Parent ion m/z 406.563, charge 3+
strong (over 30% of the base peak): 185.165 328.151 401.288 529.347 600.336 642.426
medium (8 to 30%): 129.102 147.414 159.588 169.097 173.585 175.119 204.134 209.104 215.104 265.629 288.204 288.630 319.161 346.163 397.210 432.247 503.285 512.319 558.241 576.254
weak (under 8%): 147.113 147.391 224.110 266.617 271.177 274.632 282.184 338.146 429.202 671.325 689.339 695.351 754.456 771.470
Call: HAHTELQLLR (prob. 99%)
PTMs: none
Chemical formula: C53H88N18O15
Share of listed intensity explained: 52%
Bond coverage: 8 of 9
From protein: non-specific serine/threonine protein kinase (LOC113503141, A0A7E5WKW3)
Location: 1133-1142
Protein's organism: Trichoplusia ni
Observed mass: 1216.667 Da
Order taken from the database: H1-A2
Assignments:
529.347	y4
642.426	y5
401.288	y3
328.151	b3-H2O
512.319	y4-NH3
175.119	y1
558.241	b5-H2O
288.630	b5++
215.104	b4-H2O++
209.104	b2
288.204	y2
173.585	b3++
576.254	b5
346.163	b3
771.470	y6
429.202	b4-H2O
224.110	b4++
271.177	y2-NH3
689.339	b6
671.325	b6-H2O

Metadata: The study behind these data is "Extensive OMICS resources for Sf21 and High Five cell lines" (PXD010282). The study's record names Spodoptera frugiperda and Trichoplusia ni. The sample: strain: High Five; material: cells; extract: tryptic peptides, high pH reversed-phase prefractionated; method: MaxQuant Andromeda peak list, HCD FTMS. Digestion was done with trypsin. The peak lists were processed by MaxQuant, which moves fragments of known charge to their 1+ m/z.